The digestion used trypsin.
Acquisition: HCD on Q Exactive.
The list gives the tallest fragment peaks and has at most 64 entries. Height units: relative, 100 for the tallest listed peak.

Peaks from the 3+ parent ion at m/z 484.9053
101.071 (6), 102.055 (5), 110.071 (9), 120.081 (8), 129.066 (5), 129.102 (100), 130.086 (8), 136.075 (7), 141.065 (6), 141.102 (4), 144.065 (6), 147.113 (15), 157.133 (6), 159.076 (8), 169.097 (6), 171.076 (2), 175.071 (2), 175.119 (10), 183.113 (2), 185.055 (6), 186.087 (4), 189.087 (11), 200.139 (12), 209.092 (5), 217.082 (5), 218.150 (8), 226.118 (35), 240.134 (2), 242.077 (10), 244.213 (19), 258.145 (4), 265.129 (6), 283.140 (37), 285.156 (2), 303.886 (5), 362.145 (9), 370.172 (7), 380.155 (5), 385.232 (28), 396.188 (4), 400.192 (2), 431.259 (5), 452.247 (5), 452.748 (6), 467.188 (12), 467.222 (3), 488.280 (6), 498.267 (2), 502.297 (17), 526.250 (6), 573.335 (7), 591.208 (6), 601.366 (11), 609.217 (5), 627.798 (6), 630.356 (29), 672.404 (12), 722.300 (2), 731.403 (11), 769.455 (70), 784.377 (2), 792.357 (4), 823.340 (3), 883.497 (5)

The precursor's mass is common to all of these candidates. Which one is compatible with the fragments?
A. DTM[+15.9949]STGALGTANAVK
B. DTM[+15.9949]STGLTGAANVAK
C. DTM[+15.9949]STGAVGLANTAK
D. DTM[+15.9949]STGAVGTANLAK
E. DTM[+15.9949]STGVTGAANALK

The answer is DTM[+15.9949]STGLTGAANVAK, option B. The counts of b and y ions that match are 5 for A, 10 for B, 4 for C, 4 for D and 3 for E.

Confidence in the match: 0.99
Fragment annotation: 147.113 [y1], 218.150 [y2], 431.259 [y4], 502.297 [y5], 573.335 [y6], 630.356 [y7], 731.403 [y8], 217.082 [b2], 609.217 [b6], 722.300 [b7], 129.102 [y1-H2O], 130.086 [y1-NH3], 200.139 [y2-H2O], 883.497 [y10-H2O], 591.208 [b6-H2O], 189.087 [a2], 285.156 [internal ANV]